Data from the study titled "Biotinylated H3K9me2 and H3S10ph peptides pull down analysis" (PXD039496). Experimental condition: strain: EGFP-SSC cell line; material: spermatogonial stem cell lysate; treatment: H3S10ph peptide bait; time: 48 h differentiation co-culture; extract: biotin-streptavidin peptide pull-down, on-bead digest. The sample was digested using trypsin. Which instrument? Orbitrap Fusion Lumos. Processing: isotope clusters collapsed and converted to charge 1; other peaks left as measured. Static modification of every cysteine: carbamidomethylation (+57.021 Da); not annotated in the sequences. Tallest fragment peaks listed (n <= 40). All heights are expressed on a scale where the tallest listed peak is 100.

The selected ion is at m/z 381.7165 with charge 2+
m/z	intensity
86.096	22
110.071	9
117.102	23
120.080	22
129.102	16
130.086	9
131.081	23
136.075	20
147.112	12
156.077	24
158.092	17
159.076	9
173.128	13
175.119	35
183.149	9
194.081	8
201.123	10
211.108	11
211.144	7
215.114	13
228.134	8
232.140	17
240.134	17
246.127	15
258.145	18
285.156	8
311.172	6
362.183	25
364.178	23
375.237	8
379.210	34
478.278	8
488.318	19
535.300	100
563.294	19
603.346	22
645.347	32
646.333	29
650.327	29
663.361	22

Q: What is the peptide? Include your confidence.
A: VQGVFGR
Assignment confidence: 99%

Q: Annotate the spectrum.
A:
y1 175.119
y2 232.140
y3 379.210
y4 478.278
y5 535.300
y6 663.361
b2 228.134
b3 285.156
y1-17 158.092
y2-17 215.114
y3-17 362.183
y6-17 646.333
b2-17 211.108
imm(F) 120.080